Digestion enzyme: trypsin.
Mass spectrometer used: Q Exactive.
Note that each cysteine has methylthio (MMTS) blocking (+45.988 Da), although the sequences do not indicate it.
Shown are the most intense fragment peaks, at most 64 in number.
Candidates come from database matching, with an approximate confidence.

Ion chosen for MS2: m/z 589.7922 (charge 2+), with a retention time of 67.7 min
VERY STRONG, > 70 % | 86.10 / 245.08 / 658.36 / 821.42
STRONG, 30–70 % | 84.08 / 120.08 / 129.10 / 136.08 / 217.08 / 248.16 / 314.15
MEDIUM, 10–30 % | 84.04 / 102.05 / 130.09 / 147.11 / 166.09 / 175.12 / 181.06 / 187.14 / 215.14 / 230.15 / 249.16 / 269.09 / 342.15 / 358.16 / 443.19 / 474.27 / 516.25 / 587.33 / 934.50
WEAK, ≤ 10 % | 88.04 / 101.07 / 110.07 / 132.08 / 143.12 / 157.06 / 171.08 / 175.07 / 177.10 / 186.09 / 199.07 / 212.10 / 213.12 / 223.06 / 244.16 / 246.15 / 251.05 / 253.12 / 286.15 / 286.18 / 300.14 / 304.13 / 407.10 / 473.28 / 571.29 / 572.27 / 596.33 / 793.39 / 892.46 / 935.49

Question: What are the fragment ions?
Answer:
m/z 175.12: y1
m/z 246.15: y2
m/z 473.28: y4
m/z 587.33: y5
m/z 658.36: y6
m/z 821.42: y7
m/z 934.50: y8
m/z 245.08: b2
m/z 358.16: b3
m/z 88.04: a1
m/z 217.08: a2
m/z 186.09: AN internal
m/z 84.04: Imm-E-H2O
m/z 86.10: Imm-L/I
m/z 102.05: Imm-E
m/z 136.08: Imm-Y

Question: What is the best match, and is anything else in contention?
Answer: DELYANNIAR
Probability correct: 99%

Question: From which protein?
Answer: E3 ubiquitin-protein ligase TOM1 (TOM1, Q03280), residues 1466 to 1475.

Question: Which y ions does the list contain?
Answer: y1, y2, y4, y5, y6, y7 and y8.

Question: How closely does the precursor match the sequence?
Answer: m/z (calc) = 589.7937; error = -2.5 ppm.